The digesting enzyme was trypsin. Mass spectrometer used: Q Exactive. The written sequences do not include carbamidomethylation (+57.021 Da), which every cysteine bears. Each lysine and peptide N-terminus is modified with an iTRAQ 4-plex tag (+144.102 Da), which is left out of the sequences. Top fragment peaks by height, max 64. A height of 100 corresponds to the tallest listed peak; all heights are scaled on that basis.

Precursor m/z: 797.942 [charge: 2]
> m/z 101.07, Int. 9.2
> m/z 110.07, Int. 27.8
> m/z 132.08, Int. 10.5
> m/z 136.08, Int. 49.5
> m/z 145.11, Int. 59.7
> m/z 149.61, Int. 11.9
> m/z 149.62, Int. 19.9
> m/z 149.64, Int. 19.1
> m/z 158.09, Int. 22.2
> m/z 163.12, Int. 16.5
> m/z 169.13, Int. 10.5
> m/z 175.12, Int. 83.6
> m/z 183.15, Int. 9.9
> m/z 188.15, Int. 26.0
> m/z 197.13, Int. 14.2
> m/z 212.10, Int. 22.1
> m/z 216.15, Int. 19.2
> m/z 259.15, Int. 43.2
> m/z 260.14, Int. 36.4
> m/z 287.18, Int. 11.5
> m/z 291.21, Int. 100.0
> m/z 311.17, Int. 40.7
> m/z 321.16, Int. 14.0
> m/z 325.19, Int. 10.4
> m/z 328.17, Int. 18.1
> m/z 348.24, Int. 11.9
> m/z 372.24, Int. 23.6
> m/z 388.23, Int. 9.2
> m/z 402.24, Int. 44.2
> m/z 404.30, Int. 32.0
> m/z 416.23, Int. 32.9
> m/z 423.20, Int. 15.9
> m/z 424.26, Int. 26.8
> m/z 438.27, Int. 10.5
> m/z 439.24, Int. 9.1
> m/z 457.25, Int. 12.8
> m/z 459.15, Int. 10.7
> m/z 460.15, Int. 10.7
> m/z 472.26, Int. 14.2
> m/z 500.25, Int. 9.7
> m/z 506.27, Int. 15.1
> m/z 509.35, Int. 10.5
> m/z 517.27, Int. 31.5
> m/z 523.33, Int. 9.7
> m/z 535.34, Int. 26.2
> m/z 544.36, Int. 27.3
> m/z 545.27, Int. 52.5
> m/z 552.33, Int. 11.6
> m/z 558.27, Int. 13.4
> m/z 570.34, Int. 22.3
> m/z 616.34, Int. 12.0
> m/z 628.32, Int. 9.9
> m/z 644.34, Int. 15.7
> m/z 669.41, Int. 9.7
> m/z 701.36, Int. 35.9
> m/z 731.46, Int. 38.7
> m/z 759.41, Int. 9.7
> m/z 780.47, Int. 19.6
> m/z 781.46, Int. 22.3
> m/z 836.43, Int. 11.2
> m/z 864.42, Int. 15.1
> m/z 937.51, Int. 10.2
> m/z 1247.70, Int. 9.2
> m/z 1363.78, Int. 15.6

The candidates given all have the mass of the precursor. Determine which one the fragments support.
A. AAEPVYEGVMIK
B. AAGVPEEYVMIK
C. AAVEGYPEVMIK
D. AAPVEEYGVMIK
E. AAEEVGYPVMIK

E; AAEEVGYPVMIK. Matched b and y ions: 6 for A, 5 for B, 5 for C, 5 for D and 11 for E.

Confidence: very strong, 99%
Peak assignments:
y1: 291.21
tag ion: 145.11
b4: 545.27
immonium Y: 136.08
y5: 731.46
b6: 701.36
b3: 416.23
y2: 404.30
a4: 517.27
y3: 535.34
a1: 188.15
b1: 216.15
int PVM: 328.17
b5: 644.34
b7: 864.42
a5: 616.34
b2: 287.18
a7: 836.43
a3: 388.23